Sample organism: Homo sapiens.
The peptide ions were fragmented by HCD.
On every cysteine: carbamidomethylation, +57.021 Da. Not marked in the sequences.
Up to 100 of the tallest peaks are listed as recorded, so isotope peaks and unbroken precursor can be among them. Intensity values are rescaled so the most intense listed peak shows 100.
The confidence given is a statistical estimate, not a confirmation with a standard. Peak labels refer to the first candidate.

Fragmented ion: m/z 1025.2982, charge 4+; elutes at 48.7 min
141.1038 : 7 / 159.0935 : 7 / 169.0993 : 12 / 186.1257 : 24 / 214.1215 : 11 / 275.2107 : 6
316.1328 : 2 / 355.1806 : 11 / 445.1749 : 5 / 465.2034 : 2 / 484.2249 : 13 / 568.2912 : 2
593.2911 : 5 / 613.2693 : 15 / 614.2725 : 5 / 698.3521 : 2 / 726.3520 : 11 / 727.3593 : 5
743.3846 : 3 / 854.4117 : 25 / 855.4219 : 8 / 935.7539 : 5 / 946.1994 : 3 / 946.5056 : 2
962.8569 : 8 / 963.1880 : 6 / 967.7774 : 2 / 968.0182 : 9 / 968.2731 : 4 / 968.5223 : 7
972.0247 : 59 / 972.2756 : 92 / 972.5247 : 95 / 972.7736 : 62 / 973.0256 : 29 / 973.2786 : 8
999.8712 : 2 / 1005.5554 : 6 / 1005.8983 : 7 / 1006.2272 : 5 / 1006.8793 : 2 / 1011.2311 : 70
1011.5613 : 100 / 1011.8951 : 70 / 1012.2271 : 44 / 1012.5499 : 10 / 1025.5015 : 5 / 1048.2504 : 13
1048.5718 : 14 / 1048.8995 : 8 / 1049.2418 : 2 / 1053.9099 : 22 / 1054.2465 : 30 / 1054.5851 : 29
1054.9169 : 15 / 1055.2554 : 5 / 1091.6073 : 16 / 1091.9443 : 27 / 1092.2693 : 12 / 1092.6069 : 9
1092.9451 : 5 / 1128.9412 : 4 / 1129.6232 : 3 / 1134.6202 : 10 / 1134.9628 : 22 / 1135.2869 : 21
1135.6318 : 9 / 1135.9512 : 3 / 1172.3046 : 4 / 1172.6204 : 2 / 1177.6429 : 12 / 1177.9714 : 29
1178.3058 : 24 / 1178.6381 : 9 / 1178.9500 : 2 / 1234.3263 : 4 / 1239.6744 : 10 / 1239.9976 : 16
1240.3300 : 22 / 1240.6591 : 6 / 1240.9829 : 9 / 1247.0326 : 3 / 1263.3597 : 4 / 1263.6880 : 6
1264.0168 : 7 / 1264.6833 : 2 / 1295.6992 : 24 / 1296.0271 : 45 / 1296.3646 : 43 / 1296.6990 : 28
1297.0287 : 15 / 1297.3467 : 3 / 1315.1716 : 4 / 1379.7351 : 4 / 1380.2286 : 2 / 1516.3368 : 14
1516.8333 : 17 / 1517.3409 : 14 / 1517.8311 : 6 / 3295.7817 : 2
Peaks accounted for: 159.0935 = immonium W, 186.1257 = a(2), 214.1215 = b(2), 275.2107 = y(2), 355.1806 = internal PAW, 445.1749 = internal WEE, 484.2249 = internal PAWE, 568.2912 = b(5), 613.2693 = internal PAWEE, 614.2725 = internal PAWEE 13C, 726.3520 = internal PAWEEL, 727.3593 = internal PAWEEL 13C, 972.0247 = y(33)⁴⁺, 972.2756 = y(33)⁴⁺ 13C, 972.5247 = y(33)⁴⁺ 13C2, 972.7736 = y(33)⁴⁺ 13C3, 1011.2311 = y(26)³⁺, 1011.5613 = y(26)³⁺ 13C, 1011.8951 = y(26)³⁺ 13C2, 1012.2271 = y(26)³⁺ 13C3, 1053.9099 = y(27)³⁺, 1054.2465 = y(27)³⁺ 13C, 1054.5851 = y(27)³⁺ 13C2, 1054.9169 = y(27)³⁺ 13C3, 1091.6073 = y(28)³⁺, 1091.9443 = y(28)³⁺ 13C, 1092.2693 = y(28)³⁺ 13C2, 1092.6069 = y(28)³⁺ 13C3, 1134.6202 = y(29)³⁺, 1134.9628 = y(29)³⁺ 13C, 1177.6429 = y(30)³⁺, 1177.9714 = y(30)³⁺ 13C, 1178.3058 = y(30)³⁺ 13C2, 1178.6381 = y(30)³⁺ 13C3, 1239.6744 = y(31)³⁺, 1263.3597 = y(32)³⁺, 1263.6880 = y(32)³⁺ 13C, 1264.0168 = y(32)³⁺ 13C2, 1295.6992 = y(33)³⁺, 1296.0271 = y(33)³⁺ 13C, 1296.3646 = y(33)³⁺ 13C2, 1296.6990 = y(33)³⁺ 13C3, 1516.3368 = y(26)²⁺, 1516.8333 = y(26)²⁺ 13C, 1517.3409 = y(26)²⁺ 13C2, 1517.8311 = y(26)²⁺ 13C3
First choice: NVPAWEELQPVYTNANPRGENVVYSEVRIIQEKKK 0.90
Mass error: +7.4 ppm
Bond coverage: 9 of 34
Species: Homo sapiens
Stretches of unproven order: N1-V2, P10-K33